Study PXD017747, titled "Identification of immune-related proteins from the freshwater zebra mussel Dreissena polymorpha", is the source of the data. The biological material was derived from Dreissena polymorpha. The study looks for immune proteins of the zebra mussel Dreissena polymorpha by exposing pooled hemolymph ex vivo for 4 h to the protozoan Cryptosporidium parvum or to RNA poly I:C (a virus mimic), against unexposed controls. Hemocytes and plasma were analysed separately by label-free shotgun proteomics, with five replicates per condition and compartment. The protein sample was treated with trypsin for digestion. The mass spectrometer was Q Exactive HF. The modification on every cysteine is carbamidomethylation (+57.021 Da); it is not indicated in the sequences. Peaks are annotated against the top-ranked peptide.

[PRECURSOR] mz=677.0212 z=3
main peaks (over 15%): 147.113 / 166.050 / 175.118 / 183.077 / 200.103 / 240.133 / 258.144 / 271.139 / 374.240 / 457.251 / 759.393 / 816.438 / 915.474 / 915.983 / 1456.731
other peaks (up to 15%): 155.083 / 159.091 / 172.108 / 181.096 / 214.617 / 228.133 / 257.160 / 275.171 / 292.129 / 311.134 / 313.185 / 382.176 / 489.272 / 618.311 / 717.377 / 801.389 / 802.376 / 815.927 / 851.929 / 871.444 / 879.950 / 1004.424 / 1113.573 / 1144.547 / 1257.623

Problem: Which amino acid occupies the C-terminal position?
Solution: K (lysine).

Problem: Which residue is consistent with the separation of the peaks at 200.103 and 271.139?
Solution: Between the peaks lies a gap of 71.036, matching alanine (A), for which the residue mass is 71.037.

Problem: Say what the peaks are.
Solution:
147.113: y1
172.108: a2
183.077: b2-NH3
200.103: b2
228.133: int VQ
257.160: y2-H2O
258.144: y2-NH3
271.139: b3
275.171: y2
313.185: int AQI
374.240: y3
382.176: b4-NH3
489.272: y4
618.311: y5
717.377: y6
759.393: y13^2
815.927: y14^2
871.444: y15-NH3^2
879.950: y15^2
915.474: y16^2
915.983: y16^2 13C

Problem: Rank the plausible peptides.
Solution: AQAQIADRLGCKVEDVQK
Certainty: 99%

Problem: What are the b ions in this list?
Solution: b2 and b3.

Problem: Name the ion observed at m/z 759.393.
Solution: m/z 759.393 is identified as y13^2, representing the last 13 residues (ADRLGCKVEDVQK), charge 2+.